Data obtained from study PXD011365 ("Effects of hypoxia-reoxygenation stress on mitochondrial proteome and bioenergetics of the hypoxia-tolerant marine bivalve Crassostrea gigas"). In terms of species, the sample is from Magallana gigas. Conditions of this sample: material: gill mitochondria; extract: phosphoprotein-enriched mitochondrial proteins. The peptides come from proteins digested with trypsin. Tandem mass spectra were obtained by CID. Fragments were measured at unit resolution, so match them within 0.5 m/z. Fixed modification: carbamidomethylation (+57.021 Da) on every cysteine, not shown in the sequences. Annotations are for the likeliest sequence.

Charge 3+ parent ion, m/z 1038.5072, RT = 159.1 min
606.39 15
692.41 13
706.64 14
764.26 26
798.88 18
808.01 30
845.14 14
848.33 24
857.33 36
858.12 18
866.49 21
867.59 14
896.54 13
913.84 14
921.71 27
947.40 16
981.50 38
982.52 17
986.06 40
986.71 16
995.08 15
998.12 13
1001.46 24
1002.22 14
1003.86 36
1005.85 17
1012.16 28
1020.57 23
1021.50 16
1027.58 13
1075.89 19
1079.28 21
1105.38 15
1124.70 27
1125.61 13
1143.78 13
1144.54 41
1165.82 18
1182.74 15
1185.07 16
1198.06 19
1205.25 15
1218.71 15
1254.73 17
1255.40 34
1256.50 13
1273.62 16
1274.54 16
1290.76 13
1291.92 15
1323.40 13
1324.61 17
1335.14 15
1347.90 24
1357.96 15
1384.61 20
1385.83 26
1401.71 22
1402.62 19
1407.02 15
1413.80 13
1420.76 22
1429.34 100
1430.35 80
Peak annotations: y6 (606.39); y8 +FI (866.49); y9 +D (981.50); y10 +Y (1144.54); y11 +E (1273.62); y12 +Q (1401.71); y19²⁺ (1079.28); y21²⁺ +LV (1185.07); y25²⁺ (1429.34); b13²⁺ (706.64); b14²⁺ +D (764.26); b16²⁺ +SV (857.33); b20²⁺ (1124.70); b21²⁺ +F (1198.06); b22²⁺ +I (1254.73); b24²⁺ +AD (1347.90); y12-NH3 (1384.61); y8 M+1 (867.59); y9 M+1 (982.52); y11 M+1 (1274.54); y12 M+1 (1402.62)
Candidate: GAKPLYDLVHGFLDSVQEYDFIADDSAK
Match confidence: 99%
Modifications: none
Calculated mass: 3112.5029 Da
Intensity explained: 39%
From protein: Prominin-1 (CGI_10026281, K1PJ91)
Protein's organism: Magallana gigas
Measured neutral mass: 3112.500 Da
Order not fixed by the main ion series: G1-K3, P4-D7, L8-V9, H10-L13, S15-V16, A23-D24, D25-K28